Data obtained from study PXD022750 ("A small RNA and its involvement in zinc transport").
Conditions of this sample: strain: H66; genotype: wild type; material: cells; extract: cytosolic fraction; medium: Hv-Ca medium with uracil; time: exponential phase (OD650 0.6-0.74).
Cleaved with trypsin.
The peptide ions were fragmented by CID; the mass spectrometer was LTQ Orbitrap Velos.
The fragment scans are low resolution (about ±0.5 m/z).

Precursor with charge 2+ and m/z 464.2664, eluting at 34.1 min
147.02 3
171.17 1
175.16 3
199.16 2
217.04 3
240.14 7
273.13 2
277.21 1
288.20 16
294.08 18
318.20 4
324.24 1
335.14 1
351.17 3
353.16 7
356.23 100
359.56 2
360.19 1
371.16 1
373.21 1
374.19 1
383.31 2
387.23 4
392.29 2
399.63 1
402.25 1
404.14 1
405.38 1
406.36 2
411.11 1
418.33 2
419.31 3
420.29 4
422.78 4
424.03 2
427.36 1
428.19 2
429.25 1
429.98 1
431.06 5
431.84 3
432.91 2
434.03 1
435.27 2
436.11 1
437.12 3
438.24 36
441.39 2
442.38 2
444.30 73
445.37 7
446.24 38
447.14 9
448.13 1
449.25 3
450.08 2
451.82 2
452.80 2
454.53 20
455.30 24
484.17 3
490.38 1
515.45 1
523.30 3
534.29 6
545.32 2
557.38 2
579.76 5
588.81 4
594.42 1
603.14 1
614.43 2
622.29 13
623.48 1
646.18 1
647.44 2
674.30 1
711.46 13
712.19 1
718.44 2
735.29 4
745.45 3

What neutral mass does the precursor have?
The expression (m/z − 1.00728) × 2 evaluates to 926.518 Da.

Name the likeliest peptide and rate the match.
ESPGIGVIR
Match probability: 0.99

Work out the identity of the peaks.
y(1) (175.16) | y(2) (288.20) | y(3) (387.23) | y(4) (444.30) | y(5) (557.38) | y(6) (614.43) | y(7) (711.46) | y(7)++ (356.23) | b(2) (217.04) | b(5) (484.17) | b(4)-H2O (353.16) | b(6)-H2O (523.30) | b(7)-H2O (622.29) | prec-H2O++ (455.30) | y(4) isotope (445.37) | b(7)-H2O isotope (623.48)

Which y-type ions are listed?
y1, y2, y3, y4, y5, y6 and y7.

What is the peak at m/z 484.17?
Ion b(5) is the peak at m/z 484.17: the first 5 residues (ESPGI), charge 1+.

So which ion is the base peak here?
You are looking at y(7)++ at m/z 356.23, which corresponds to the last 7 residues (PGIGVIR), charge 2+.